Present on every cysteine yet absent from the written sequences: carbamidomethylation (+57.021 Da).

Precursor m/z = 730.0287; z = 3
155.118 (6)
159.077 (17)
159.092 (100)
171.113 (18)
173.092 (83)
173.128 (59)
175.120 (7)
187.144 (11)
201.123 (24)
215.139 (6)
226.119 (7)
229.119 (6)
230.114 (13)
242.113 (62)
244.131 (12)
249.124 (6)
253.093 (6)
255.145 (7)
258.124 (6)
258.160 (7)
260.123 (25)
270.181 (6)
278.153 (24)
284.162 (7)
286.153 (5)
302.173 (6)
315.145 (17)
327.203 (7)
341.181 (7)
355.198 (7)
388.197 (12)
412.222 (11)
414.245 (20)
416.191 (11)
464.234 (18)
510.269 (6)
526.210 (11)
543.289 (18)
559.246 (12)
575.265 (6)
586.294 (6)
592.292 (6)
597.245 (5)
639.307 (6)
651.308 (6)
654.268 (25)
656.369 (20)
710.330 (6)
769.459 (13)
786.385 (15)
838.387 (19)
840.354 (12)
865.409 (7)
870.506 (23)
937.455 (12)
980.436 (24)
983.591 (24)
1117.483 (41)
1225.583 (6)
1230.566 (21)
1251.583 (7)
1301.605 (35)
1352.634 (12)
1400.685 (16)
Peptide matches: {"TASITGAWVALHDCIQWMK": "99%"}
Elemental formula: C98H150N26O27S2
Calculated monoisotopic mass: 2187.0605 Da
Precursor error: +1.7 ppm
Matched intensity: 67%
Bond coverage: 11 of 18
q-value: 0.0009
Source protein: Ribonuclease PH (rph, A0A1I7NTC7)
Residues whose order the peaks leave open: T1-A2, I4-W8, C14-I15, M18-K19
Peak assignments:
159.092	Imm-W
173.092	b2
242.113	b3-H2O
173.128	internal-SI-CO
1117.483	y8
1301.605	y10
260.123	b3
980.436	y7
201.123	internal-SI
278.153	y2
1230.566	y9
464.234	y3
171.113	internal-VA
315.145	internal-QW
159.077	internal-AS
1400.685	y11
230.114	internal-TGA
559.246	y8(2+)
187.144	internal-IT-CO
526.210	internal-LHDC
416.191	internal-TGAW
258.160	internal-WV-CO
284.162	internal-SIT-H2O
355.198	b4-H2O
865.409	y6
575.265	y4-NH3
302.173	internal-SIT
592.292	y4
651.308	y10(2+)
215.139	internal-IT
253.093	internal-HD
258.124	internal-AW
286.153	internal-WV

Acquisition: Source species: Hyphomicrobium sp. MC8b. The proteins had been digested by trypsin. Measurements were performed with Q Exactive HF as the instrument.